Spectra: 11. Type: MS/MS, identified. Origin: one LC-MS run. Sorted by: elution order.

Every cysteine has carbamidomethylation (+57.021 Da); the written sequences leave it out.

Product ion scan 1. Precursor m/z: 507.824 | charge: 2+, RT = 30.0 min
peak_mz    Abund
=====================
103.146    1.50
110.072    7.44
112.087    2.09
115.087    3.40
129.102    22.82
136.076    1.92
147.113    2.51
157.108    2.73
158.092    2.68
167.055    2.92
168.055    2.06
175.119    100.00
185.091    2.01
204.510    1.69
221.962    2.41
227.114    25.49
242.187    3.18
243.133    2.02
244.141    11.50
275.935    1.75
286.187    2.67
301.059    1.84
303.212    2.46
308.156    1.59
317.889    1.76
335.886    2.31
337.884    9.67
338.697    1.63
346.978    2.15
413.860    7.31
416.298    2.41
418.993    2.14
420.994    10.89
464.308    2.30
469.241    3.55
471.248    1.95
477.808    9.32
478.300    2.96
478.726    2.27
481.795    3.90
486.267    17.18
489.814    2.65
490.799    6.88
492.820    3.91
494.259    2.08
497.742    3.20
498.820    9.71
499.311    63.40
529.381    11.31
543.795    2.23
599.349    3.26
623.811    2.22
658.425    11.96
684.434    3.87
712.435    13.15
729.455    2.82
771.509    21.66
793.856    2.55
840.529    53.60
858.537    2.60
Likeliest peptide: SRIEILKR
Estimated confidence: near certain, 99%
Measured neutral mass: 1013.633 Da
Order not fixed by the main ion series: none
Peak identities: Imm-R-NH3 = 112.087; y1-H2O = 157.108; y1-NH3 = 158.092; y1 = 175.119; b2-NH3 = 227.114; internal LK = 242.187; internal IE = 243.133; b2 = 244.141; y2-NH3 = 286.187; y2 = 303.212; y3 = 416.298; y7^2 = 464.308; b4-NH3 = 469.241; b4 = 486.267; p-H2O^2 = 498.820; p-NH3^2 = 499.311; y4 = 529.381; b5 = 599.349; y5 = 658.425; b6 = 712.435; y6 = 771.509; b7 = 840.529

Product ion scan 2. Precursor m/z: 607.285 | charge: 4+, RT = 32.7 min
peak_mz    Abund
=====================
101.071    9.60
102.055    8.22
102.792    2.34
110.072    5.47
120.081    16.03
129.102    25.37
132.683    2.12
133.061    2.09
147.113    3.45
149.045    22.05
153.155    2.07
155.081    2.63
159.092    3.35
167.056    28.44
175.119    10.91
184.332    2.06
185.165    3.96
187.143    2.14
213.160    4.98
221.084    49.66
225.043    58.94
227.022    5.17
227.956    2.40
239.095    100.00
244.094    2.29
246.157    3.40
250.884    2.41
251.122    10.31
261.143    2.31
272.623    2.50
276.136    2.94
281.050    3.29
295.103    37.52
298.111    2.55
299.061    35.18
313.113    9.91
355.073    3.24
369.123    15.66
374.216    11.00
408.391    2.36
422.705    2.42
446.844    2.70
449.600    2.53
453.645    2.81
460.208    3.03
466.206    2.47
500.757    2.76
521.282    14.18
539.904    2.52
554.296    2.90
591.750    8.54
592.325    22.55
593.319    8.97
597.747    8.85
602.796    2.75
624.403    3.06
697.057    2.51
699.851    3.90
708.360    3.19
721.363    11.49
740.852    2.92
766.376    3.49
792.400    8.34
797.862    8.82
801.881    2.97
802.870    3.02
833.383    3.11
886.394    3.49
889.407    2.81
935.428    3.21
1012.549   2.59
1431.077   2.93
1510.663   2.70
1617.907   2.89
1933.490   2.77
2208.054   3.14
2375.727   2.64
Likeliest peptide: VKM(ox)EEQADQM(ox)RQQAEAFQAR
Estimated confidence: near certain, 99%
Measured neutral mass: 2425.111 Da
Order not fixed by the main ion series: V1-Q6, D8-R11
Peak identities: Imm-Q = 101.071; Imm-E = 102.055; Imm-F = 120.081; y1 = 175.119; y2 = 246.157; y4^2 = 261.143; y3 = 374.216; b11^3 = 460.208; y4 = 521.282; y5 = 592.325; y6 = 721.363; y7 = 792.400; y13^2 = 797.862; y14^2 = 833.383

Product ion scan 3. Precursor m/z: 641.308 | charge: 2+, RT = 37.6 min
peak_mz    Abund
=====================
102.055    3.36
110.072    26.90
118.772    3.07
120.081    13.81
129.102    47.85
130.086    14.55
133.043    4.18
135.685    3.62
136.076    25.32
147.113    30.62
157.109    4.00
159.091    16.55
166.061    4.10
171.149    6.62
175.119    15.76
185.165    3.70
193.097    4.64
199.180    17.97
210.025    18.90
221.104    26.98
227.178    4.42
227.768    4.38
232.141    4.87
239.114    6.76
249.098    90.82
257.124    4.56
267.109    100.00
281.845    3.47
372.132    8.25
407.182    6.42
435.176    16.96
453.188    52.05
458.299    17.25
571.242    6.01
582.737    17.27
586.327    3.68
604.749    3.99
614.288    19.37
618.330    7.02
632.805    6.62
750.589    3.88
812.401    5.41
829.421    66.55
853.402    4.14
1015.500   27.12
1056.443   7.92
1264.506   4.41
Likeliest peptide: EHWPNCPTIK
Estimated confidence: near certain, 99%
Measured neutral mass: 1280.601 Da
Order not fixed by the main ion series: E1-H2, P4-N5, P7-I9
Peak identities: a1 = 102.055; Imm-H = 110.072; y1-H2O = 129.102; y1-NH3 = 130.086; Imm-C(cam) = 133.043; y1 = 147.113; Imm-W = 159.091; a2 = 239.114; b2-H2O = 249.098; b2 = 267.109; internal PNC = 372.132; b3-H2O = 435.176; b3 = 453.188; y4 = 458.299; y5 = 618.330; y7-NH3 = 812.401; y7 = 829.421; y8 = 1015.500

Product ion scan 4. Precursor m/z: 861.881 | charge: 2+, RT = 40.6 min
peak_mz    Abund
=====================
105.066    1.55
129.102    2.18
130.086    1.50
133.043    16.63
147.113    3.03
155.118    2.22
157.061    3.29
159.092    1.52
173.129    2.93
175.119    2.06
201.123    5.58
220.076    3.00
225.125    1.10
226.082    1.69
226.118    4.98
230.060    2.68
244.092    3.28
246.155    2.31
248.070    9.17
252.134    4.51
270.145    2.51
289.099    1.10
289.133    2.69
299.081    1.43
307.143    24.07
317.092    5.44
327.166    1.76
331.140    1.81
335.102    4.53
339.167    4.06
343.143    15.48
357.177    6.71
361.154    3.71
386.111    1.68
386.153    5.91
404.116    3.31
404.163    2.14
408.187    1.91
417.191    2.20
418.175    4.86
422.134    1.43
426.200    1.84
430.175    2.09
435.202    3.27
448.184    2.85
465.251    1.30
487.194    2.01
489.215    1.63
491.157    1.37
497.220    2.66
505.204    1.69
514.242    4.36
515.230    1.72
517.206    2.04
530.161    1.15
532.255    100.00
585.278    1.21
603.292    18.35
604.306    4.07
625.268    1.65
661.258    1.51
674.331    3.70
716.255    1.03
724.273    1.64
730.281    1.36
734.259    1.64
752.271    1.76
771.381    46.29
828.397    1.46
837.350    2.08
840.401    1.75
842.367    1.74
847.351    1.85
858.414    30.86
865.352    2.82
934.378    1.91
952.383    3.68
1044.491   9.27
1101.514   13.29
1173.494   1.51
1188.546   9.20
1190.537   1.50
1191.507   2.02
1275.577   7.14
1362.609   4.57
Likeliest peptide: LSCSSSGWSPAAPQCK
Estimated confidence: near certain, 99%
Measured neutral mass: 1721.747 Da
Order not fixed by the main ion series: L1-S2
Peak identities: y1-H2O = 129.102; y1-NH3 = 130.086; Imm-C(cam) = 133.043; y1 = 147.113; Imm-W = 159.092; a2 = 173.129; b2 = 201.123; internal SC-CO = 220.076; internal PQ = 226.118; internal SC-H2O = 230.060; internal SC = 248.070; internal QC = 289.099; y2-H2O = 289.133; y2 = 307.143; internal SCS-H2O = 317.092; internal SPAA = 327.166; internal SGW = 331.140; internal SCS = 335.102; b3-H2O = 343.143; b3 = 361.154; y3-H2O = 417.191; y3-NH3 = 418.175; internal SCSS = 422.134; b4-H2O = 430.175; y3 = 435.202; b4 = 448.184; y9-NH3^2 = 514.242; y4-NH3 = 515.230; b5-H2O = 517.206; y4 = 532.255; y5 = 603.292; b7-H2O = 661.258; y6 = 674.331; y7 = 771.381; y8-H2O = 840.401; y8 = 858.414; b8 = 865.352; b9-H2O = 934.378; b9 = 952.383; y9 = 1044.491; y10 = 1101.514; b12-H2O = 1173.494; y11 = 1188.546; b12 = 1191.507; y12 = 1275.577; y13 = 1362.609

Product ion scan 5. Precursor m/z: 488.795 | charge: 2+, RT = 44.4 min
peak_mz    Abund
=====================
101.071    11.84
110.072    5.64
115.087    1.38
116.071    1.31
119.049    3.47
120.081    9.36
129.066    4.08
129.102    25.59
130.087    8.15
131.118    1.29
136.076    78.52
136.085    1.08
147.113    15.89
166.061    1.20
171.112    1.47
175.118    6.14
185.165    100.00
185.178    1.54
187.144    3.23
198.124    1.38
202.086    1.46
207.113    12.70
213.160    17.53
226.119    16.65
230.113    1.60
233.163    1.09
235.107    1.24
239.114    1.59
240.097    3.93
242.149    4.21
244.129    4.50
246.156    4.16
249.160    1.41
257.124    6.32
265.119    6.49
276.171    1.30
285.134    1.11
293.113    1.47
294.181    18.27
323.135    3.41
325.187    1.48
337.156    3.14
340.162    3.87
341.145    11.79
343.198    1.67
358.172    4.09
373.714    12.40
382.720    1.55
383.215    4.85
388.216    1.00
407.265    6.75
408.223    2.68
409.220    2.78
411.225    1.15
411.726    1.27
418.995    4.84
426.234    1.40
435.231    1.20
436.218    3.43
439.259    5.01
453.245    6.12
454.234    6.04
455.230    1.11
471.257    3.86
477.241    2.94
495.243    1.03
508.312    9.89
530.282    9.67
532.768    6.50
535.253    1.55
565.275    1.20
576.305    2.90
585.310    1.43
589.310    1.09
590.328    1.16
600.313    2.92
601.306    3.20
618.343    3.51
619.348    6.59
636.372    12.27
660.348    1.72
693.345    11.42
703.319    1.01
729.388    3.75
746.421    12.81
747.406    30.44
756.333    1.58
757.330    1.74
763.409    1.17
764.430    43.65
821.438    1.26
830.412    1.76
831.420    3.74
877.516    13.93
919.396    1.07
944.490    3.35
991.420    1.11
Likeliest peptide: VIQQTLFK
Estimated confidence: near certain, 99%
Measured neutral mass: 975.575 Da
Order not fixed by the main ion series: none
Peak identities: Imm-Q = 101.071; Imm-F = 120.081; y1-H2O = 129.102; y1-NH3 = 130.087; y1 = 147.113; a2 = 185.165; b2 = 213.160; internal QT = 230.113; internal IQ = 242.149; internal QQ = 257.124; y2-H2O = 276.171; y2 = 294.181; internal QTL-H2O = 325.187; internal QQT-H2O = 340.162; internal QTL = 343.198; internal QQT = 358.172; y6-H2O^2 = 373.714; y6^2 = 382.720; y3 = 407.265; y7^2 = 439.259; internal IQQT = 471.257; y4 = 508.312; y5-NH3 = 619.348; y5 = 636.372; y6-H2O = 746.421; y6-NH3 = 747.406; y6 = 764.430; y7 = 877.516

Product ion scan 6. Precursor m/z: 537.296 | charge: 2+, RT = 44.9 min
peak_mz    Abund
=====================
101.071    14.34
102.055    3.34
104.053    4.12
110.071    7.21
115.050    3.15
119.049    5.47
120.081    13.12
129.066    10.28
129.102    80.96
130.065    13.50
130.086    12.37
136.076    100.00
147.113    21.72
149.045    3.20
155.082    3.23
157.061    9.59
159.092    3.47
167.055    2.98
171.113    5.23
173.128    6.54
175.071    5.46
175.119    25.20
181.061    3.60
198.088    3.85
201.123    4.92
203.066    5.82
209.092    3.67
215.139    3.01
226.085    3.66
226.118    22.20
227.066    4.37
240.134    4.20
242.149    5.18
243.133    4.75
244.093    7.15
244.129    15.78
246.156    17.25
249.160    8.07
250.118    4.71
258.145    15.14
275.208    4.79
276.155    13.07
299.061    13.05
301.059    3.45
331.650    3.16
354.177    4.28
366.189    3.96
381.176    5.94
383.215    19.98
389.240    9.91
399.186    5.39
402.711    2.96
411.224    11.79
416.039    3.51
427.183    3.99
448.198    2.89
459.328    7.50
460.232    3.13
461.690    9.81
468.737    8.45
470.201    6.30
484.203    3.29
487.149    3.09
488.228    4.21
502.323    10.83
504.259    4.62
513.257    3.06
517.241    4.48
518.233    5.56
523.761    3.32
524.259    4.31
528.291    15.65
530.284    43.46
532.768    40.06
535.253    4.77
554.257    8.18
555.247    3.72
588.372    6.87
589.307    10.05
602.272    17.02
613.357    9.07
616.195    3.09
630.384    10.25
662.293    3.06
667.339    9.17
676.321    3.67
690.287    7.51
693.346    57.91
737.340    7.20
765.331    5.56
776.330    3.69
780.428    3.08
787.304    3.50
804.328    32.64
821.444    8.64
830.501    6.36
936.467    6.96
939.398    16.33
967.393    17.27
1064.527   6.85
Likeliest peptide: QDSLQLIEK
Estimated confidence: near certain, 99%
Measured neutral mass: 1072.577 Da
Order not fixed by the main ion series: Q1-D2, S3-L4
Peak identities: a1 = 101.071; Imm-E = 102.055; y1-H2O = 129.102; y1-NH3 = 130.086; y1 = 147.113; b2-H2O = 226.085; b2-NH3 = 227.066; b2 = 244.093; y2-H2O = 258.145; y2 = 276.155; y3 = 389.240; b4-NH3 = 427.183; y4 = 502.323; p-H2O^2 = 528.291; b5-H2O = 554.257; b5-NH3 = 555.247; y5-NH3 = 613.357; y5 = 630.384; b6-H2O = 667.339; b7-H2O = 780.428; y7 = 830.501

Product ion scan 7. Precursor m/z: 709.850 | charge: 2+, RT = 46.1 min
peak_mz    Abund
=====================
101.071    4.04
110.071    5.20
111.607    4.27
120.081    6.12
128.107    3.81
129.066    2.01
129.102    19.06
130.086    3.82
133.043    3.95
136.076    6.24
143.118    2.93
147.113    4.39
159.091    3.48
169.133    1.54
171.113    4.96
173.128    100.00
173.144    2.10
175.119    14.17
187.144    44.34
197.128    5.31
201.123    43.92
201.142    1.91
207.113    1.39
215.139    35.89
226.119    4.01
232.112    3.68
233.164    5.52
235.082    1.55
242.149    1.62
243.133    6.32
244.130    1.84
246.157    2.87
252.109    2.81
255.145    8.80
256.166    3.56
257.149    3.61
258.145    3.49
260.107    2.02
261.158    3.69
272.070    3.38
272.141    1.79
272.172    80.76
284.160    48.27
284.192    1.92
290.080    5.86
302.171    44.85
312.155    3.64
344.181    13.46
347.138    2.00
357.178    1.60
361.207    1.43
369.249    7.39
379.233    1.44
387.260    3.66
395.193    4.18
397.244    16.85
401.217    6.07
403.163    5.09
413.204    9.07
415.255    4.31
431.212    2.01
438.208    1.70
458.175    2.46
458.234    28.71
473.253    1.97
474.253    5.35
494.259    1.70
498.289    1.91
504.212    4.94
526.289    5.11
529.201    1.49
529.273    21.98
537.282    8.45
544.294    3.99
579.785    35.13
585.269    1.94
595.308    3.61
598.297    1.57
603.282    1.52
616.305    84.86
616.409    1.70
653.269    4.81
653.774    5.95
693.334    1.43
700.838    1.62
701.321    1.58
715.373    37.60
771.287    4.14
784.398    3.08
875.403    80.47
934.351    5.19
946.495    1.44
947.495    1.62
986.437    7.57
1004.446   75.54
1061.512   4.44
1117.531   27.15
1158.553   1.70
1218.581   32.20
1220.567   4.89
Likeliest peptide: SITLECVSAGEPR
Estimated confidence: near certain, 99%
Measured neutral mass: 1417.685 Da
Order not fixed by the main ion series: S1-I2
Peak identities: internal AG-CO = 101.071; internal AG = 129.066; Imm-C(cam) = 133.043; a2 = 173.128; y1 = 175.119; internal IT-CO = 187.144; internal IT-H2O = 197.128; b2 = 201.123; internal IT = 215.139; internal CV-CO = 232.112; internal LE = 243.133; y2-NH3 = 255.145; internal VSA = 258.145; internal CV = 260.107; internal EC-H2O = 272.070; y2 = 272.172; b3-H2O = 284.160; internal EC = 290.080; b3 = 302.171; internal TLE = 344.181; internal CVS = 347.138; a4 = 387.260; b4-H2O = 397.244; y3 = 401.217; internal LEC = 403.163; b4 = 415.255; y8^2 = 438.208; y4 = 458.234; internal TLEC = 504.212; b5-H2O = 526.289; y5 = 529.273; b5 = 544.294; y6-H2O = 598.297; y6 = 616.305; p-H2O^2 = 700.838; y7 = 715.373; y8 = 875.403; y9-H2O = 986.437; y9 = 1004.446; y10 = 1117.531; y11 = 1218.581

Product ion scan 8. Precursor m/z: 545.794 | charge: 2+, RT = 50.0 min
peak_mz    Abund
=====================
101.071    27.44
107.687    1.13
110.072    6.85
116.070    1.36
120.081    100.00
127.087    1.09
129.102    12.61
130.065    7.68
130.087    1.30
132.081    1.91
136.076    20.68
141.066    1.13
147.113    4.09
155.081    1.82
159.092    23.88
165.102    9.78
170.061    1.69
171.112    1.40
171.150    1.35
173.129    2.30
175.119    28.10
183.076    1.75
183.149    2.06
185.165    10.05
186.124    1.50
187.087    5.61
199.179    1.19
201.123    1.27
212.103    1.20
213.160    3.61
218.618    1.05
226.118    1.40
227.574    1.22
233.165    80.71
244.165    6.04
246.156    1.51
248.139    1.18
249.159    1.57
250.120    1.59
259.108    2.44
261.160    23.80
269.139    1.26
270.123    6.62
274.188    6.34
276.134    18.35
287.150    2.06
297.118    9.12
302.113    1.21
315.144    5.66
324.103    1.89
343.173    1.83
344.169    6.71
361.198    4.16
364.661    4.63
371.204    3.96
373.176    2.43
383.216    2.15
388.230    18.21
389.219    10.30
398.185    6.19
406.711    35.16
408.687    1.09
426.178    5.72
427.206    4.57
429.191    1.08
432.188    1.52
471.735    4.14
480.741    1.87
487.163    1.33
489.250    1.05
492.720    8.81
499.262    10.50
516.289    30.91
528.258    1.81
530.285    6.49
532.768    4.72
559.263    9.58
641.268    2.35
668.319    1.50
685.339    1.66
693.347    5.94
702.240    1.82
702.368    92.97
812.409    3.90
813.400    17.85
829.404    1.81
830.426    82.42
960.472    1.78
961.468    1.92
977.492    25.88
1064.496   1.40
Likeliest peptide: IFQWQNVR
Estimated confidence: near certain, 99%
Measured neutral mass: 1089.573 Da
Order not fixed by the main ion series: none
Peak identities: Imm-Q = 101.071; Imm-F = 120.081; Imm-W = 159.092; y1 = 175.119; a2 = 233.165; internal FQ-CO = 248.139; b2 = 261.160; y2 = 274.188; internal FQ = 276.134; internal QW-CO = 287.150; internal QW = 315.144; y5-NH3^2 = 343.173; b3-H2O = 371.204; y3 = 388.230; b3 = 389.219; internal WQN = 429.191; y7-NH3^2 = 480.741; y7^2 = 489.250; y4-NH3 = 499.262; y4 = 516.289; internal WQNV = 528.258; b5-H2O = 685.339; y5 = 702.368; y6-NH3 = 813.400; y6 = 830.426; y7-NH3 = 960.472; y7-NH3 iso1 = 961.468; y7 = 977.492

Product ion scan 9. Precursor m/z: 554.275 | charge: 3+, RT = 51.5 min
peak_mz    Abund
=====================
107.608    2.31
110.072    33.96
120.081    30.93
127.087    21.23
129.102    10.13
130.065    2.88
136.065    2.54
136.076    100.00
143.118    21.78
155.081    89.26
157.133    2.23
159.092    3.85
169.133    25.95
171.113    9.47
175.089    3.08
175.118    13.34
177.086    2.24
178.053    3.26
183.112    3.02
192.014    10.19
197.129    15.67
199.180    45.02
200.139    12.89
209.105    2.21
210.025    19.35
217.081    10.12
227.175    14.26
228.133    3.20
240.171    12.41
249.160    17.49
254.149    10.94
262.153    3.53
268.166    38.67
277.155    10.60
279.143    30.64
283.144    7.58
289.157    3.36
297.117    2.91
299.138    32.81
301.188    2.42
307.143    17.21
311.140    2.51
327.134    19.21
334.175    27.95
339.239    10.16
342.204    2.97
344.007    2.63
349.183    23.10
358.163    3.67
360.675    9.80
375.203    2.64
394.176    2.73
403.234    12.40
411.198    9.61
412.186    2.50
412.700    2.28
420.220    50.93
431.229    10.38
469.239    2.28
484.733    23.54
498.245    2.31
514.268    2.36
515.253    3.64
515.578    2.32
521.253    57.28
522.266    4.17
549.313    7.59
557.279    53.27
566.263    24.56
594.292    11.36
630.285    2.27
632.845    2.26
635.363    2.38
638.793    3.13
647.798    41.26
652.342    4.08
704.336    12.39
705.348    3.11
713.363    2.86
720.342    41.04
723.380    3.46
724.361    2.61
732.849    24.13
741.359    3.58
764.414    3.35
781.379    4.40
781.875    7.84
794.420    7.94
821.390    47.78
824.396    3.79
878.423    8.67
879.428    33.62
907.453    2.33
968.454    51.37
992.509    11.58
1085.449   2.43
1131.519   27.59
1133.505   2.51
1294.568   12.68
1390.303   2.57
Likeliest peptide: VPGIYYFTYHASSR
Estimated confidence: near certain, 99%
Measured neutral mass: 1659.803 Da
Order not fixed by the main ion series: none
Peak identities: Imm-H = 110.072; Imm-F = 120.081; internal PG-CO = 127.087; Imm-Y = 136.076; internal GI-CO = 143.118; internal PG = 155.081; a2 = 169.133; internal GI = 171.113; y1 = 175.118; b2 = 197.129; internal HA = 209.105; internal IY-CO = 249.160; b3 = 254.149; y2 = 262.153; internal PGI = 268.166; internal IY = 277.155; y5^2 = 279.143; internal YF-CO = 283.144; internal YY-CO = 299.138; internal YF = 311.140; internal YY = 327.134; internal GIY = 334.175; y3 = 349.183; y6^2 = 360.675; internal YFT-H2O = 394.176; y7^2 = 411.198; internal YFT = 412.186; y4 = 420.220; internal PGIY = 431.229; y8^2 = 484.733; y13^3 = 521.253; y5 = 557.279; y9^2 = 566.263; internal PGIYY = 594.292; y10-H2O^2 = 638.793; y10^2 = 647.798; y11^2 = 704.336; y6 = 720.342; y12^2 = 732.849; internal PGIYYF = 741.359; y13^2 = 781.379; y13^2 iso1 = 781.875; y7 = 821.390; y8 = 968.454; y9 = 1131.519

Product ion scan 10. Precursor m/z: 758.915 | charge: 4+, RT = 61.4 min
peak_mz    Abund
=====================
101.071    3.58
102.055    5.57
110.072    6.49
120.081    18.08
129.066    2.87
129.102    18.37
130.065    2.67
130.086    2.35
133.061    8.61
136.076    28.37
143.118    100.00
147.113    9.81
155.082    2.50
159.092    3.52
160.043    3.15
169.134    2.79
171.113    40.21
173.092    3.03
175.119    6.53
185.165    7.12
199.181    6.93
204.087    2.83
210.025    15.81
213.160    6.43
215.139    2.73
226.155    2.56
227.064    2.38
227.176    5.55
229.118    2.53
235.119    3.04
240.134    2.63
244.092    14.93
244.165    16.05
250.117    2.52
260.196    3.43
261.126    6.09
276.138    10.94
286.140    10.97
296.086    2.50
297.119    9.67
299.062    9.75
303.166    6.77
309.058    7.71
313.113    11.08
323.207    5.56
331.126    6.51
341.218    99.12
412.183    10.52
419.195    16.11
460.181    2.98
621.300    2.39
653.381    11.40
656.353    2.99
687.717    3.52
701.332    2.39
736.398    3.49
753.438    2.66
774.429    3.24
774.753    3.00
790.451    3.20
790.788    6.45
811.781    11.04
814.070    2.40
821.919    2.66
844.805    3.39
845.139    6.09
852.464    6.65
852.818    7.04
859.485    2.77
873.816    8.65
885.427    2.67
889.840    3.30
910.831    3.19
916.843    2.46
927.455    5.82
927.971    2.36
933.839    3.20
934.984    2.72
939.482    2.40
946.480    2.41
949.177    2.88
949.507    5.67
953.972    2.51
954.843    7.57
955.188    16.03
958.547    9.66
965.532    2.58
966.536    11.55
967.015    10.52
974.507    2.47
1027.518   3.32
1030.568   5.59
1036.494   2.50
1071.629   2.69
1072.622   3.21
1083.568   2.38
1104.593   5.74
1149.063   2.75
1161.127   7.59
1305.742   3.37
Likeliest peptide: AVDQSVLLM(ox)KPEAELSPHLVYELLPPK
Estimated confidence: near certain, 99%
Measured neutral mass: 3031.631 Da
Order not fixed by the main ion series: A1-V2, P11-E14, L15-S16, P17-H18, Y21-L24
Peak identities: Imm-Q = 101.071; Imm-E = 102.055; Imm-H = 110.072; y1-H2O = 129.102; y1-NH3 = 130.086; Imm-Y = 136.076; a2 = 143.118; y1 = 147.113; b2 = 171.113; internal VL-CO = 185.165; internal LL-CO = 199.181; internal VL = 213.160; y2-H2O = 226.155; internal LL = 227.176; internal PH = 235.119; internal DQ = 244.092; y2 = 244.165; internal LM(ox) = 261.126; internal M(ox)K = 276.138; b3 = 286.140; internal DQS-H2O = 313.113; y3-H2O = 323.207; internal DQS = 331.126; y3 = 341.218; y11^2 = 653.381; y19^3 = 736.398; y13^2 = 753.438; y21^3 = 811.781; y22^3 = 844.805; y22^3 iso1 = 845.139; y7 = 859.485; y23^3 = 873.816; y25^3 = 954.843; y8 = 958.547; y17^2 = 966.536; y18^2 = 1030.568; y9 = 1071.629; b10-H2O = 1083.568; y11 = 1305.742

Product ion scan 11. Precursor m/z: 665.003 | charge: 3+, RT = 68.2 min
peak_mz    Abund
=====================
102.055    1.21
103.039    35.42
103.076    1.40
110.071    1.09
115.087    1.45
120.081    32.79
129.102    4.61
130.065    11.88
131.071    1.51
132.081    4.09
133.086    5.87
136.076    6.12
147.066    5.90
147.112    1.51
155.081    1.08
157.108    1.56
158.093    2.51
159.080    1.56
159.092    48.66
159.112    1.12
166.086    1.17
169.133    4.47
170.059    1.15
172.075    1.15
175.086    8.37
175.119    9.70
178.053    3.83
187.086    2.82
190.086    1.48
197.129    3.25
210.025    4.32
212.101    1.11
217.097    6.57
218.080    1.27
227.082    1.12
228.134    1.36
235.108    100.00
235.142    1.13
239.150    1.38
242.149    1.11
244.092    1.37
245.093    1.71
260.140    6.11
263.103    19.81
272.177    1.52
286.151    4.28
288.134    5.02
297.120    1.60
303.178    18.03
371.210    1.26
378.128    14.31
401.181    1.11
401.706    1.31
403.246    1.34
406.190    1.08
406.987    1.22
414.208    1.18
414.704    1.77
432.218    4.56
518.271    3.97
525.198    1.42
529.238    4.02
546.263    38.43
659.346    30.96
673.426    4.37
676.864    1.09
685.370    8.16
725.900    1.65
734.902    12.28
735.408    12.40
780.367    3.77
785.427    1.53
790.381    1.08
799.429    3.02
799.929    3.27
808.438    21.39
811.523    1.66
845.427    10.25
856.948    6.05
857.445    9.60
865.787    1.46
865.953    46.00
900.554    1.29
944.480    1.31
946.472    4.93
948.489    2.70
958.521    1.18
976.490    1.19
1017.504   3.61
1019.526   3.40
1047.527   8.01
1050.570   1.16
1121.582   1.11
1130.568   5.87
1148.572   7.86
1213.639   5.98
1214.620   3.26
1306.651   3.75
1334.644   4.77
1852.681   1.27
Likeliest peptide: DFDFVRPVATWLNEQR
Estimated confidence: near certain, 99%
Measured neutral mass: 1991.987 Da
Order not fixed by the main ion series: D1-F2, P7-V8
Peak identities: Imm-E = 102.055; Imm-F = 120.081; y1-H2O = 157.108; y1-NH3 = 158.093; Imm-W = 159.092; internal PV-CO = 169.133; y1 = 175.119; internal PV = 197.129; internal LN = 228.134; a2 = 235.108; internal NE = 244.092; b2-H2O = 245.093; internal TW-CO = 260.140; b2 = 263.103; y2-NH3 = 286.151; internal TW = 288.134; y2 = 303.178; b3 = 378.128; internal FVR = 403.246; y3-H2O = 414.208; y6-NH3^2 = 414.704; y3 = 432.218; internal DFVR = 518.271; b4 = 525.198; y4-NH3 = 529.238; y4 = 546.263; y5 = 659.346; y11^2 = 685.370; y12-H2O^2 = 725.900; y12^2 = 734.902; y12^2 iso1 = 735.408; b6 = 780.367; y13-H2O^2 = 799.429; y13-NH3^2 = 799.929; y13^2 = 808.438; y6 = 845.427; y14-H2O^2 = 856.948; y14-NH3^2 = 857.445; y14^2 = 865.953; y7 = 946.472; a8 = 948.489; b8 = 976.490; y8 = 1017.504; a9 = 1019.526; b9 = 1047.527; b10-H2O = 1130.568; b10 = 1148.572; y10 = 1213.639; a11 = 1306.651; b11 = 1334.644

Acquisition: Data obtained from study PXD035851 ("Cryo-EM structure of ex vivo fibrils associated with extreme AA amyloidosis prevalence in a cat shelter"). Species sampled: Felis catus. AA amyloid fibrils were extracted post-mortem from the kidney of a domestic short hair cat that died of renal failure in a shelter with high AA amyloidosis prevalence. The fibril extract was analysed by cryo-EM for structure and by LC-MS/MS to identify the fibril protein (serum amyloid A). There is a single proteomics run and no comparison groups. Sample details: strain: domestic short hair; material: kidney; health: AA amyloidosis with renal failure; setting: animal shelter. Peptides were generated by digestion with trypsin. Precursors were fragmented using HCD; instrument: Q Exactive.